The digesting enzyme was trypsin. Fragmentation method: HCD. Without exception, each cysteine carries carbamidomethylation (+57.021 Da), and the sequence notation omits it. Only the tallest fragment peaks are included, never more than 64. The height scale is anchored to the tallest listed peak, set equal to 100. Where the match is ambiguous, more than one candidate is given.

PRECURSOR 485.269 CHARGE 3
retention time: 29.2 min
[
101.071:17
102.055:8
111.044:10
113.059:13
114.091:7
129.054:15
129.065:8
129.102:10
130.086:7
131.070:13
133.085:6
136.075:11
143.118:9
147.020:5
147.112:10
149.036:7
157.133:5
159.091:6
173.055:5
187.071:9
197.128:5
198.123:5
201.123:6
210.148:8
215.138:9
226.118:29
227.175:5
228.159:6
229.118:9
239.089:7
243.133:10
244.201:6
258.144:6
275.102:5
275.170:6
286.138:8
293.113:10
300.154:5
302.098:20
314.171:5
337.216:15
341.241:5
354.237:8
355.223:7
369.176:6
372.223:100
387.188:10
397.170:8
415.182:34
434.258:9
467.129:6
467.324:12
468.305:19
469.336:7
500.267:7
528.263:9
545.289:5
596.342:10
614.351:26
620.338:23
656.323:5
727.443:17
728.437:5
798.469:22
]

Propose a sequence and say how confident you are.
1. LN(+0.98)GEIQALELPQK | 0.99

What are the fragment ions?
y1	147.112
y2	275.170
y3	372.223
y5	614.351
y7	798.469
b2	229.118
b3	286.138
b4	415.182
b5	528.263
b6	656.323
y1-H2O	129.102
y1-NH3	130.086
y5-H2O	596.342
b4-H2O	397.170
a2	201.123
a3	258.144
a4	387.188
a5	500.267
internal GEI	300.154
internal N(+0.98)GE	302.098
internal ALE	314.171
immonium Q	101.071
immonium E	102.055

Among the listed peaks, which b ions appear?
b2, b3, b4, b5 and b6.

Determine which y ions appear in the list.
y1, y2, y3, y5 and y7.

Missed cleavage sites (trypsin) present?
The peptide contains none.

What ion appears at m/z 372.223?
It is y3 at m/z 372.223: the last 3 residues (PQK), charge 1+.